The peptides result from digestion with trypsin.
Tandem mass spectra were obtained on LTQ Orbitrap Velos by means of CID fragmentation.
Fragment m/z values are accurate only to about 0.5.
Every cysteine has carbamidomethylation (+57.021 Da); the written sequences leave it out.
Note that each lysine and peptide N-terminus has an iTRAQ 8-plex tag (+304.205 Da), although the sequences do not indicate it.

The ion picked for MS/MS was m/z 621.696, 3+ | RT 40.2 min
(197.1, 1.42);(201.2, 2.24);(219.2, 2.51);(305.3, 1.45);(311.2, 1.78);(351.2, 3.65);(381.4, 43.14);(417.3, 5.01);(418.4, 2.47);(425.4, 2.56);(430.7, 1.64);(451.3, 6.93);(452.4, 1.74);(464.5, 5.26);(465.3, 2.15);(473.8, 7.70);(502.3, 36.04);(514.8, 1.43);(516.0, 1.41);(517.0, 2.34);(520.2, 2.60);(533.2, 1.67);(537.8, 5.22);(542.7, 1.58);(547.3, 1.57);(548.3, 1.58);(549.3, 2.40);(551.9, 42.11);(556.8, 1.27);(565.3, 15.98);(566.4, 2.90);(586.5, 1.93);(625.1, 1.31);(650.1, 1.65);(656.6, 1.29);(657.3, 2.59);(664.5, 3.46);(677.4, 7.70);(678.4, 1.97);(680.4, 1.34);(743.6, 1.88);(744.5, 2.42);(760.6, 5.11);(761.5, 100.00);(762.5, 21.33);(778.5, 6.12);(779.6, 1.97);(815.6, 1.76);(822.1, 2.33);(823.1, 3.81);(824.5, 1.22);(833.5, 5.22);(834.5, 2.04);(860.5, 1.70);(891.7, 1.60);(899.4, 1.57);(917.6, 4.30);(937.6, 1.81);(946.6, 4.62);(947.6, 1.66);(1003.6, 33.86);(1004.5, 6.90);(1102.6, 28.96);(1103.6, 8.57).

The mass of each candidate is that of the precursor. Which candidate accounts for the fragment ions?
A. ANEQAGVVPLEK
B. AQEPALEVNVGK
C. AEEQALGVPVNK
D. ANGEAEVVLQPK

The peptide is AEEQALGVPVNK (C). For the b and y ions, the match counts are 2 for A, 3 for B, 14 for C and 4 for D.

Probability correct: 0.99
Peak identities: y1 (451.3), y2 (565.3), y3 (664.5), y4 (761.5), y4^2+ (381.4), y6 (917.6), b5 (833.5), b6 (946.6), b6^2+ (473.8), b7 (1003.6), b7^2+ (502.3), b8 (1102.6), y1 isotope (452.4), y2 isotope (566.4), b5 isotope (834.5), b6 isotope (947.6), b7 isotope (1004.5), b8 isotope (1103.6)